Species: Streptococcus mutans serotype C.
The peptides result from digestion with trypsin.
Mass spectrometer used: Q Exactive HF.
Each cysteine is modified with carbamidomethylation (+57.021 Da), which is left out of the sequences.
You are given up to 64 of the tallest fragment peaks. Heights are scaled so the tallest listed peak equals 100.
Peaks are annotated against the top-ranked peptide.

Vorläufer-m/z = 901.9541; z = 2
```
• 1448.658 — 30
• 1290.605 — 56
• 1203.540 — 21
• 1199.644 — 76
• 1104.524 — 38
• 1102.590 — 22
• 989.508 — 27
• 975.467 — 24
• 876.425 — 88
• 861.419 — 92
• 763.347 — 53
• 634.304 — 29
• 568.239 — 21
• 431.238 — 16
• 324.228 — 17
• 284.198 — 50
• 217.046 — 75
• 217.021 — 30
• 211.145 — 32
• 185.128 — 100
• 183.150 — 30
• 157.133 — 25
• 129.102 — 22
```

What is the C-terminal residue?
Lysine (K).

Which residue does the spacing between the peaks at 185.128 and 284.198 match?
Difference 99.070, in line with valine (V) (residue mass 99.068).

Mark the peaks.
431.238 [y3]; 861.419 [y7]; 975.467 [y8]; 1104.524 [y9]; 1290.605 [y11]; 1448.658 [y13]; 185.128 [b2]; 284.198 [b3]; 129.102 [y1-H2O]; 157.133 [a2]

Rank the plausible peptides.
ALVAGTSVENPEGFHFK (prob. 0.99)